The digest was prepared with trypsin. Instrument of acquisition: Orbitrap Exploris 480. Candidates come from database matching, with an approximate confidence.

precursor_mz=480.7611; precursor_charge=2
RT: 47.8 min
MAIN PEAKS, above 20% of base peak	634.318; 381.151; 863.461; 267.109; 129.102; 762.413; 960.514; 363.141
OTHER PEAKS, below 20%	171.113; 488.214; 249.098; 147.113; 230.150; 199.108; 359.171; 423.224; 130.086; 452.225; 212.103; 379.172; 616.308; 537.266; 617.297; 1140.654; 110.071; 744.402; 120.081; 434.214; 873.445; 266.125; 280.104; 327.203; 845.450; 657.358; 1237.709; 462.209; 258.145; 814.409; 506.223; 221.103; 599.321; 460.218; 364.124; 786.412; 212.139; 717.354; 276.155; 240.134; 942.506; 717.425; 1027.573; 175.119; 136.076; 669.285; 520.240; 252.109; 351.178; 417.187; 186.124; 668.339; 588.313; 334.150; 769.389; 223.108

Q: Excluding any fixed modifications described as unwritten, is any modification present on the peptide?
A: No, none to report.

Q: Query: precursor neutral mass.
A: 959.508 Da, i.e. (m/z − 1.00728) × 2.

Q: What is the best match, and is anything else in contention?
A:
1. PTKPNFEK	firm

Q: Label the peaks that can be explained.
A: y5 634.318; y7 863.461; y1-18 129.102; y6 762.413; p 960.514; a2 171.113; int PNFE 488.214; y1 147.113; int TK 230.150; b2 199.108; int PNF 359.171; y3 423.224; y1-17 130.086; int PN 212.103; y5-18 616.308; y4 537.266; y5-17 617.297; y6-18 744.402; immonium F 120.081; b3 327.203; y7-18 845.450; y2-18 258.145; b7 814.409; a7 786.412; int TK-18 212.139; y2 276.155; y4-17 520.240; b6-17 668.339

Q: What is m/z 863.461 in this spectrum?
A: m/z 863.461 is due to y7, that is, the last 7 residues (TKPNFEK), charge 1+.